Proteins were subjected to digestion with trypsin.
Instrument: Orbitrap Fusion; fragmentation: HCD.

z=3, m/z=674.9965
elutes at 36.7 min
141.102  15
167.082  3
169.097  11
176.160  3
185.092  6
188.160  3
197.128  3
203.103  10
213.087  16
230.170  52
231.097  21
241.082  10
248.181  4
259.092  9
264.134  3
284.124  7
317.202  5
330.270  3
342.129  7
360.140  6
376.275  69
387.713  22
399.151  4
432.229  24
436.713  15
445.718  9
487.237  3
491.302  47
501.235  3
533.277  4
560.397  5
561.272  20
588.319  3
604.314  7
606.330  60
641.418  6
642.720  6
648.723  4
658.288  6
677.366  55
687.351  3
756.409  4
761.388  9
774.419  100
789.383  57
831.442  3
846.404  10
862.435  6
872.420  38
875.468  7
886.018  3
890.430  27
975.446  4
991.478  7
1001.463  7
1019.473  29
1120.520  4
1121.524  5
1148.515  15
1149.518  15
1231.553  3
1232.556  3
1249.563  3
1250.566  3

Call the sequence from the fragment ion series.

Neutral precursor mass: 2021.968 Da, from m/z 674.9965 at charge 3+.

The y series goes from the C-terminus, and its starting value is water plus a proton (19.018):
y1 376.275: +357.257 = K(+229.16)
y2 491.302: +115.027 = D
y3 606.330: +115.028 = D
y4 677.366: +71.036 = A
y5 774.419: +97.053 = P
y6 875.468: +101.049 = T
Remainder from the last y ion to MH+: 1147.51 = an unread stretch

Start at 1.007 (a proton) and follow the b series from the N-terminus:
b1 317.202: +316.195 = S with the terminal +229.16
b2 432.229: +115.027 = D
b3 561.272: +129.043 = E
b5 789.383: +228.111 = tentatively D + L/I, or E + V, or M + P, order unknown
b6 890.430: +101.047 = T
b7 1019.473: +129.043 = E
b8 1148.515: +129.042 = E
b9 1249.563: +101.048 = T

These singly charged ions give only part of the sequence: (+229.16)-SDE<gap 228.111>TEETPADDK(+229.16).

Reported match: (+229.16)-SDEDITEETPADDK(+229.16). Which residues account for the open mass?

Gap 228.111 -> DI (228.111)
Peptide mass: 2021.968 Da (calculated).

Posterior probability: 99%
Fragment annotation:
141.102  int PA-CO
169.097  int PA
203.103  int TE-CO
213.087  int TE-H2O
230.170  cleaved tag
231.097  int TE
241.082  int EE-H2O
259.092  int EE
284.124  int PAD
317.202  b_1
342.129  int TEE-H2O
360.140  int TEE
376.275  y_1
387.713  y_5^2
399.151  int PADD
432.229  b_2
491.302  y_2
533.277  a_3
561.272  b_3
588.319  y_3-H2O
606.330  y_3
658.288  b_4-H2O
677.366  y_4
756.409  y_5-H2O
761.388  a_5
774.419  y_5
789.383  b_5
862.435  a_6
872.420  b_6-H2O
875.468  y_6
890.430  b_6
991.478  a_7
1001.463  b_7-H2O
1019.473  b_7
1120.520  a_8
1121.524  a_8 13C
1148.515  b_8
1149.518  b_8 13C
1231.553  b_9-H2O
1232.556  b_9-H2O 13C
1249.563  b_9
1250.566  b_9 13C